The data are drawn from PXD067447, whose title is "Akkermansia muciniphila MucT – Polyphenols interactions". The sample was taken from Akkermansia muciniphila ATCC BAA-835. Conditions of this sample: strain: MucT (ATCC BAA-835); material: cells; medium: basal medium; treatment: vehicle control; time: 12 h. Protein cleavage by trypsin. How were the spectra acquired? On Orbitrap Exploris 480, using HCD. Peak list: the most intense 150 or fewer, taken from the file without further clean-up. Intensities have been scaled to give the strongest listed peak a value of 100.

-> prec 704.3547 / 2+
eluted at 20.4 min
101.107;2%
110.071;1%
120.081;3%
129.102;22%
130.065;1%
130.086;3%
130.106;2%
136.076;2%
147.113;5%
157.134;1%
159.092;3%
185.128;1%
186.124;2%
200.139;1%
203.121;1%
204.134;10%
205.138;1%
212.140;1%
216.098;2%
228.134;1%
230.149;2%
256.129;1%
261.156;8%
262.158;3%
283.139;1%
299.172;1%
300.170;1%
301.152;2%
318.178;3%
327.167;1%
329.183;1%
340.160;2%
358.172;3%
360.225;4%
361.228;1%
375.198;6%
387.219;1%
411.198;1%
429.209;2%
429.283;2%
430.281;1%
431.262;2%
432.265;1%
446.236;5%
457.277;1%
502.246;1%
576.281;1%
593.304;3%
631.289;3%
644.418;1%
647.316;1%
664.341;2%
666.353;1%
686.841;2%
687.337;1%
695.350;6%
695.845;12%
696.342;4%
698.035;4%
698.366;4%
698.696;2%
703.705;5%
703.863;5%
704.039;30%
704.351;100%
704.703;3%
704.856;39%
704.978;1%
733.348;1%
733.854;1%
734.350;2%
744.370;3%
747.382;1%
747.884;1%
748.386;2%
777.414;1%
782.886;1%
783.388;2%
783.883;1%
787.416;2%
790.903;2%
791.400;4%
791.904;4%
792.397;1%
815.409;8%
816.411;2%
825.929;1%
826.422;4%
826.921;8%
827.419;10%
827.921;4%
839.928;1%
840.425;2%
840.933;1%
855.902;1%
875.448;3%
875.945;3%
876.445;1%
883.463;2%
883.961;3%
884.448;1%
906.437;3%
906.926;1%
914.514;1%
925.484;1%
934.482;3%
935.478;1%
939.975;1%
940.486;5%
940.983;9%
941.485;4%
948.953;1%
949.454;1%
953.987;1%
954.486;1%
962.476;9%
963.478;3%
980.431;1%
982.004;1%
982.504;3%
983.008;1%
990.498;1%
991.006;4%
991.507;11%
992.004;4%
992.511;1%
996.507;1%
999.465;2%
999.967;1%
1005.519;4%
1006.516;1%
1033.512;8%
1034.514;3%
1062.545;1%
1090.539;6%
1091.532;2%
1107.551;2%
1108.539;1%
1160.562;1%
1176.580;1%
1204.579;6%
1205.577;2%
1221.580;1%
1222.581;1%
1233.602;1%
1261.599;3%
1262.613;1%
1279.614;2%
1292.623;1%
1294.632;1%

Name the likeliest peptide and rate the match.
MVRDELAFAGNGK
Probability: 0.99

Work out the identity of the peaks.
147.11 (y1), 204.13 (y2), 318.18 (y3), 375.20 (y4), 446.24 (y5), 593.30 (y6), 664.34 (y7), 387.22 (b3), 502.25 (b4), 631.29 (b5), 744.37 (b6), 815.41 (b7), 962.48 (b8), 1033.51 (b9), 1090.54 (b10), 1204.58 (b11), 1261.60 (b12), 129.10 (y1-H2O), 130.09 (y1-NH3), 186.12 (y2-H2O), 301.15 (y3-NH3), 358.17 (y4-NH3), 429.21 (y5-NH3), 576.28 (y6-NH3), 647.32 (y7-NH3), 1160.56 (y11-NH3), 203.12 (a2), 787.42 (a7), 934.48 (a8), 1005.52 (a9), 1062.55 (a10), 1176.58 (a11), 1233.60 (a12), 695.35 (parent-H2O++), 695.85 (parent-NH3++), 704.35 (parent++), 101.11 (K immonium), 120.08 (F immonium), 130.11 (y1-H2O iso1), 205.14 (y2 iso1), 696.34 (parent-NH3++ iso1), 704.86 (parent++ iso1), 816.41 (b7 iso1), 935.48 (a8 iso1), 963.48 (b8 iso1), 1006.52 (a9 iso1), 1034.51 (b9 iso1), 1205.58 (b11 iso1), 1262.61 (b12 iso1)

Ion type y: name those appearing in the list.
y1, y2, y3, y4, y5, y6 and y7.

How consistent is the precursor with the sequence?
m/z calculated: 704.3561. Resulting error: -2.0 ppm.